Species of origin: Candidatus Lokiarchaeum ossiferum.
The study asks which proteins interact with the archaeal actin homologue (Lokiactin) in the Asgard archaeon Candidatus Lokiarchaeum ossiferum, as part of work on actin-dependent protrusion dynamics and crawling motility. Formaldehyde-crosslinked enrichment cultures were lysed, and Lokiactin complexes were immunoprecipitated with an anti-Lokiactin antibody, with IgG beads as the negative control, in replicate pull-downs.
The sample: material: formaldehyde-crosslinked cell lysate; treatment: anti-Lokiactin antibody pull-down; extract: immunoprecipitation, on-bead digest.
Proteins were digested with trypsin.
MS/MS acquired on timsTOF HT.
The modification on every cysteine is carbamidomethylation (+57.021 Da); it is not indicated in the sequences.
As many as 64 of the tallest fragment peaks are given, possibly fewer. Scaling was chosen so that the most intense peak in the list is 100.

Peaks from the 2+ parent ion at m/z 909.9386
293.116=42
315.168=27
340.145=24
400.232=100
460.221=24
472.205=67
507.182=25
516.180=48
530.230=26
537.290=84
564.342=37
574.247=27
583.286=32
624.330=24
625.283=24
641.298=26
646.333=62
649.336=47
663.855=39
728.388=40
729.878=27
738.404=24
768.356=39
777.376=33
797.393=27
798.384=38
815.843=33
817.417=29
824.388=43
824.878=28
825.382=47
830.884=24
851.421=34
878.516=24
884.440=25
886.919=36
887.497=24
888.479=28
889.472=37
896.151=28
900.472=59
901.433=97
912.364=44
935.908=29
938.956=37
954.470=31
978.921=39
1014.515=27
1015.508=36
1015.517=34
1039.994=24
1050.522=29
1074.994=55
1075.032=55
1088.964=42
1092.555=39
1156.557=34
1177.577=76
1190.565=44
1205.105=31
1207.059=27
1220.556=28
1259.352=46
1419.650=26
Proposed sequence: GINEDIYNYLSHPQR
Chance of being right: 99%
Next best: none close
Mods: none; Chemical formula: C80H119N23O26; Calculated mass: 1817.8697 Da; Precursor mass error: -3.9 ppm; Share of listed intensity explained: 24%; Cleavages seen: 5 of 14; Source protein: Glutamate dehydrogenase (NEF87_004432, A0ABY6HZ48); Residues: 23-37; Taxon: Candidatus Lokiarchaeum; Specificity: one end was not made by the enzyme
Annotation:
m/z 400.232: y3+
m/z 472.205: internal-INED
m/z 537.290: y4+
m/z 625.283: b6-NH3+
m/z 900.472: y7+
m/z 901.433: parent-NH3++
m/z 1014.515: y8+
m/z 1015.517: y8+ iso1
m/z 1177.577: y9+
m/z 1419.650: b12+